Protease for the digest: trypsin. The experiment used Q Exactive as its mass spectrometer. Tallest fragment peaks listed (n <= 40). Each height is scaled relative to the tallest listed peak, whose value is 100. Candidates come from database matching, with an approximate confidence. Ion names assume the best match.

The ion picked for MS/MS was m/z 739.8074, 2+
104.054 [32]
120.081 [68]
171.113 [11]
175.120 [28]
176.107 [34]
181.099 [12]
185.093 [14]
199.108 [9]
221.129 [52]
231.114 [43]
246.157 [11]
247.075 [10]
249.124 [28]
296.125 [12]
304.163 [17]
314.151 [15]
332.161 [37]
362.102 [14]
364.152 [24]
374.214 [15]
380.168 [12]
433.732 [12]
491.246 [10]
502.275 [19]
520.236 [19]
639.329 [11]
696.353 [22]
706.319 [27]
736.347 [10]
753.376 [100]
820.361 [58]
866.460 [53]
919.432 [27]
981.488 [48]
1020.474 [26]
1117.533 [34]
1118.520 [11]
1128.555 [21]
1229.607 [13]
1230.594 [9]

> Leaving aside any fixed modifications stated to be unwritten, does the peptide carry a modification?
Negative.

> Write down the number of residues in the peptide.
The peptide is 12 residues long.

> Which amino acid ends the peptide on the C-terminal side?
Arginine (R)

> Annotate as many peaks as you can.
y(1) +R	175.12
y(2) +E	304.16
y(4) +SE	520.24
y(5) +W	706.32
y(6) +N	820.36
y(7) +V	919.43
y(8) +T	1020.47
y(9) +P	1117.53
b(2) +MD	247.08
b(3) +D	362.10
imm(M)	104.05

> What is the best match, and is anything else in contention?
{"MDDPTVNWSEER": "90%"}